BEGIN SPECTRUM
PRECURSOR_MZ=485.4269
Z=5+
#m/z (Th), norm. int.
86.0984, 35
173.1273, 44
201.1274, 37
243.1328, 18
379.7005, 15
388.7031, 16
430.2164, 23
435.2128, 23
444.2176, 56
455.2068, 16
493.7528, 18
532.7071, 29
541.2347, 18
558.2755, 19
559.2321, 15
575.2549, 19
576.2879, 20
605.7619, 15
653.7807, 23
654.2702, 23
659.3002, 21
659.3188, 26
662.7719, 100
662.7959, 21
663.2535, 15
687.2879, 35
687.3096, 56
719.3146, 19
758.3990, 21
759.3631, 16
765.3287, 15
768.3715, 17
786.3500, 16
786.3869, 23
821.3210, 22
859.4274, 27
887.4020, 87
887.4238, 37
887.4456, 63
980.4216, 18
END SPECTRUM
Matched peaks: 662.7719 -> y11 2+ | 444.2176 -> b8 2+ | 173.1273 -> a2 | 201.1274 -> b2 | 887.4238 -> b8 | 86.0984 -> imm(L/I) | 532.7071 -> y9-NH3 2+ | 859.4274 -> a8 | 654.2702 -> y11-NH3 2+ | 653.7807 -> y11-H2O 2+ | 435.2128 -> b8-H2O 2+ | 719.3146 -> y12 2+ | 493.7528 -> b9 2+ | 980.4216 -> y8 | 243.1328 -> y2-H2O | 541.2347 -> y9 2+ | 759.3631 -> b7 | 765.3287 -> y6 | 605.7619 -> y10 2+
Proposed sequence: TVETRDGQVINETSQHHDDLE
How sure: strong, 90%
Modified residues: none | Elemental formula: C98H155N31O41 | Precursor mass error: -0.6 ppm | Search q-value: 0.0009 | Species: Homo sapiens

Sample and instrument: Species: Homo sapiens. The sample was digested using trypsin. The measurements were made on TripleTOF 5600.